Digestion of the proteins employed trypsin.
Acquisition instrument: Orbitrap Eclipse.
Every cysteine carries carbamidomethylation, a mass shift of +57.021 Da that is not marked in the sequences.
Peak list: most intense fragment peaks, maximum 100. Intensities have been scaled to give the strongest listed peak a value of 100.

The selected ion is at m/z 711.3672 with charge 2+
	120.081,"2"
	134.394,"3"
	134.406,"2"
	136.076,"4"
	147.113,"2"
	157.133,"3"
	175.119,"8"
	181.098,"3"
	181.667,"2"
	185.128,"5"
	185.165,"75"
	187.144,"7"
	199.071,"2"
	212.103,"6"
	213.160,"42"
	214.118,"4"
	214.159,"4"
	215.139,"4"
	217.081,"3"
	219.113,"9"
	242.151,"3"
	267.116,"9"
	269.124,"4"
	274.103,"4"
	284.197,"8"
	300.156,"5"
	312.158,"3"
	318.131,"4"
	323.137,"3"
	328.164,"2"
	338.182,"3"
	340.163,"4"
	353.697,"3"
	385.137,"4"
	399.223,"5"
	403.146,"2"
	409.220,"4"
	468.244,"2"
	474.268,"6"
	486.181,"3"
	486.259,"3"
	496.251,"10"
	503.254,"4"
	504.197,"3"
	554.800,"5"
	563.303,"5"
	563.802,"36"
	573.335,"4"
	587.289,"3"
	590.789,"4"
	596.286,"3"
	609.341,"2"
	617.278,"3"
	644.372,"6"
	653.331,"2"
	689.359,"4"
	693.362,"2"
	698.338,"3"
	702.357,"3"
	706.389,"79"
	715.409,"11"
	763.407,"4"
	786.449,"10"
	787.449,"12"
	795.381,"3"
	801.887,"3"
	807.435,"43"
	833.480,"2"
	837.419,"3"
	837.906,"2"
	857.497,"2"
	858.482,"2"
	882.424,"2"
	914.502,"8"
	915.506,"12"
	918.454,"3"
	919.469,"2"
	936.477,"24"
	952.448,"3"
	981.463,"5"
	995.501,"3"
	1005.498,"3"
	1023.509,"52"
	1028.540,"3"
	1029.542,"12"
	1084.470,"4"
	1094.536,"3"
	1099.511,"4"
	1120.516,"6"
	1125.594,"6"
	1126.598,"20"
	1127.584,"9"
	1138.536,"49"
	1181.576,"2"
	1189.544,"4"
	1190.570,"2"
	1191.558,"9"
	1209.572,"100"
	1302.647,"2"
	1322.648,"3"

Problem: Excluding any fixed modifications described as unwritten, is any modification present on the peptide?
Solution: No reportable modification.

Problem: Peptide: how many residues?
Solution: A total of 13 residues.

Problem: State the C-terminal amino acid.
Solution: That is arginine (R).

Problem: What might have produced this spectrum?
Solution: {"VLADSETPLSAYR": "very strong"}

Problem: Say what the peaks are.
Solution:
- 1209.572: y11+
- 706.389: y6+
- 185.165: a2+
- 1023.509: y9+
- 1138.536: y10+
- 807.435: y7+
- 213.160: b2+
- 936.477: y8+
- 496.251: y4+
- 1191.558: y11-H2O+
- 284.197: b3+
- 175.119: y1+
- 1120.516: y10-H2O+
- 300.156: internal-LAD
- 185.128: internal-LA
- 399.223: b4+
- 409.220: y3+
- 274.103: internal-ADS
- 136.076: imm Y
- 503.254: y9-H2O++
- 689.359: y6-NH3+
- 318.131: internal-SET
- 1005.498: y9-H2O+
- 486.259: b5+
- 338.182: y2+
- 157.133: internal-LA-CO
- 596.286: y11-H2O++
- 1322.648: y12+
- 217.081: internal-SE
- 698.338: b7-H2O+
- 795.381: b8-H2O+
- 353.697: y6++
- 995.501: b10-H2O+
- 702.357: parent-H2O++
- 609.341: y5+
- 199.071: internal-SE-H2O
- 403.146: internal-ADSE
- 468.244: b5-H2O+
Likely co-fragmented peptide: YMPNGAAAAVGLER (2+), giving y4+ 474.268, y5+ 573.335, y6+ 644.372, y7+ 715.409, y8+ 786.449, y10+ 914.502, y12+ 1125.594